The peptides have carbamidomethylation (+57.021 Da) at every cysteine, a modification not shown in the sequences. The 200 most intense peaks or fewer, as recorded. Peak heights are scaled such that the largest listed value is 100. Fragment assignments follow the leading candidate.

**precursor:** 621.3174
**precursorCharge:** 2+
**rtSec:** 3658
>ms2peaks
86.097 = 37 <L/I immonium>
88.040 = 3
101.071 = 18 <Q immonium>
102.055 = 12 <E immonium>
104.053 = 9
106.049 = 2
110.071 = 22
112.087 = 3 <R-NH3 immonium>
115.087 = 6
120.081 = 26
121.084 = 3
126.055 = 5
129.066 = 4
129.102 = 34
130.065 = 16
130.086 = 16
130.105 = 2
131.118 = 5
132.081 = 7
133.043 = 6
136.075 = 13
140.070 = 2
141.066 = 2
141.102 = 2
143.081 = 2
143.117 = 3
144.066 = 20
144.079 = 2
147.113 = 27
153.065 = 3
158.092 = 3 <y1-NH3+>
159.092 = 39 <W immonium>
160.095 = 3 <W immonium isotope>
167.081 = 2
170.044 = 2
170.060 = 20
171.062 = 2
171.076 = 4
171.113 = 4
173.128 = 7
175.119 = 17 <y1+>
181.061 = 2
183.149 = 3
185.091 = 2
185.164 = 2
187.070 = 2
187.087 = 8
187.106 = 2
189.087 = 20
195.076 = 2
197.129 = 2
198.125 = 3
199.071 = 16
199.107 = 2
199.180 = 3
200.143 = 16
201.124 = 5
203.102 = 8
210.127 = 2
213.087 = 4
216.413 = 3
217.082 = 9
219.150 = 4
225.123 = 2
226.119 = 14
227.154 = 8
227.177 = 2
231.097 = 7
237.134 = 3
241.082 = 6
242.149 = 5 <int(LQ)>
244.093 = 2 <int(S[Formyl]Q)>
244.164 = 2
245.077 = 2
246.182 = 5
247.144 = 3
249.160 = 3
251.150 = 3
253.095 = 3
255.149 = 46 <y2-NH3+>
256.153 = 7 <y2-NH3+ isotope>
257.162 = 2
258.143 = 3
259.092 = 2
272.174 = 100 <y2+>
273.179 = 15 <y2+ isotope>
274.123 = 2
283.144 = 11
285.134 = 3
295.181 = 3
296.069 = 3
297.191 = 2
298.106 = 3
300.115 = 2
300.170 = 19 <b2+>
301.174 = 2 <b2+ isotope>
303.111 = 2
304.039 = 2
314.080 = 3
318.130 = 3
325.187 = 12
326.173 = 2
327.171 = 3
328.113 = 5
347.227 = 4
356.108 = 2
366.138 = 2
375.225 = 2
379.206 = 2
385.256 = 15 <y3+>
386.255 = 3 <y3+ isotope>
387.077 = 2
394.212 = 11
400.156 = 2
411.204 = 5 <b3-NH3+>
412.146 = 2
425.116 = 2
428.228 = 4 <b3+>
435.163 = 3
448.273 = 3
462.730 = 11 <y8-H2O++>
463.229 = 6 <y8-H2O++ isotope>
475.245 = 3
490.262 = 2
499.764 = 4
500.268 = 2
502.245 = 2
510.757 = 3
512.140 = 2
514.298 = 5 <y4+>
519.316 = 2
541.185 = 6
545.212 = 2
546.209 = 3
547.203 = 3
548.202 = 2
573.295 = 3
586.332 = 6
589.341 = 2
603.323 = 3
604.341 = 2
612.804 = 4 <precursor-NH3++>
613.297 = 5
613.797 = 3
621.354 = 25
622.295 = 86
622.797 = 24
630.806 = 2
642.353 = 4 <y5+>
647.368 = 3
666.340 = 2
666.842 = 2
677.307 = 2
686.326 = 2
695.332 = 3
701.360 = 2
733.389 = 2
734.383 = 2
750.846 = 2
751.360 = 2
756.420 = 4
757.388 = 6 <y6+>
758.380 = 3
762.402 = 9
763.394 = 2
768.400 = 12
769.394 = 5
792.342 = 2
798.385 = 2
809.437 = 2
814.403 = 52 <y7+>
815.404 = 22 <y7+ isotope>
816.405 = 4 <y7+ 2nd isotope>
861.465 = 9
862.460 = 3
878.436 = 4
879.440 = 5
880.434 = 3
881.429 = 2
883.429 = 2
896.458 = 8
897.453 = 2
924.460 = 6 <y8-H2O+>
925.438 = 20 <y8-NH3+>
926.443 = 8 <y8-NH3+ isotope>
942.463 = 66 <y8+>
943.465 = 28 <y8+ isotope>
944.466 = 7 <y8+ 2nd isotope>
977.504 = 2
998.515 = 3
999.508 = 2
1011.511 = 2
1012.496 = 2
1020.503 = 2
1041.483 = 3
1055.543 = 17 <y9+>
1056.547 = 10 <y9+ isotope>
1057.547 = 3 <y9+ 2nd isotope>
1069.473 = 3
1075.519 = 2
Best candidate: WLQGS[Formyl]QELPR
Estimated confidence: strong, 90%
Modified residues: formylation on S5 | Formula: C55H84N16O17 | Explained intensity: 41%

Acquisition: Taxon: Homo sapiens. The sample: material: wound fluid; clinical group: fingertip amputation wound; treatment: silicone finger cap. Proteolysis: trypsin. Note that the instrument was Q Exactive HF.